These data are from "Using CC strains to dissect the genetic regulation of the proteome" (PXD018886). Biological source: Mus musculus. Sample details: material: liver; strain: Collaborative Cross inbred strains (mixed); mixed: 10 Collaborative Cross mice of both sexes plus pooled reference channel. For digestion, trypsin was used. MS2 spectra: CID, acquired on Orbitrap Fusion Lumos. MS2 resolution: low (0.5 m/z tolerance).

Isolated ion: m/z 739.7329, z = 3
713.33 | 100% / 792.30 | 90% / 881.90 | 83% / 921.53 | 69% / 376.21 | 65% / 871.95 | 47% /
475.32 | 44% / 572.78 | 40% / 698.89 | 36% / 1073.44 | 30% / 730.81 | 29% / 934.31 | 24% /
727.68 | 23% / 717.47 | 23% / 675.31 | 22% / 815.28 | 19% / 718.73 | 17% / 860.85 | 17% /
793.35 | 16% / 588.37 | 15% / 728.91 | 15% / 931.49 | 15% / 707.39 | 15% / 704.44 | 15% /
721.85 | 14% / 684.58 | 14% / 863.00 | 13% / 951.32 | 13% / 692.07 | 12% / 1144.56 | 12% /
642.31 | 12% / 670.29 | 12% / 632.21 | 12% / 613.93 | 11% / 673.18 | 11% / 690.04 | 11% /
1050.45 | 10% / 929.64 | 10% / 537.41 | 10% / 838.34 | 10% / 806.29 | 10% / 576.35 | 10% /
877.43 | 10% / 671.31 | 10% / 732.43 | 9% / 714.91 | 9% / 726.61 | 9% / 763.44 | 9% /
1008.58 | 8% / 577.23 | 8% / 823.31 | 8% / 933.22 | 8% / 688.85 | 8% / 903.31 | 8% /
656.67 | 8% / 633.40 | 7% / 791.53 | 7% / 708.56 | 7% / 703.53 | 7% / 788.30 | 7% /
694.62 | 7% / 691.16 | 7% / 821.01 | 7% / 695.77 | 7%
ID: [+229.1629]-ALSMC[+57.0215]PPSPLGC[+57.0215]ELVK[+229.1629] (confidence 99%)
Modifications: a TMT 6/10/11-plex tag on the N-terminus, carbamidomethylation on C5, carbamidomethylation on C12 and a TMT 6/10/11-plex tag on K16
Molecular formula: C91[13C]8H167N21[15N]2O27S3
Monoisotopic mass: 2216.1773 Da
Precursor error: -0.2 ppm
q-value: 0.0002
Organism: Mus musculus
Measured neutral mass: 2216.177 Da
Annotation: 713.33 y11²⁺, 792.30 b5, 921.53 b15²⁺, 376.21 y1, 871.95 b14²⁺, 475.32 y2, 572.78 y8²⁺, 1073.44 b8, 717.47 y4, 815.28 b13²⁺, 588.37 y3, 863.00 b14-H2O²⁺, 1144.56 y8, 642.31 b10²⁺, 632.21 b4, 537.41 b8²⁺, 806.29 b13-H2O²⁺, 877.43 y5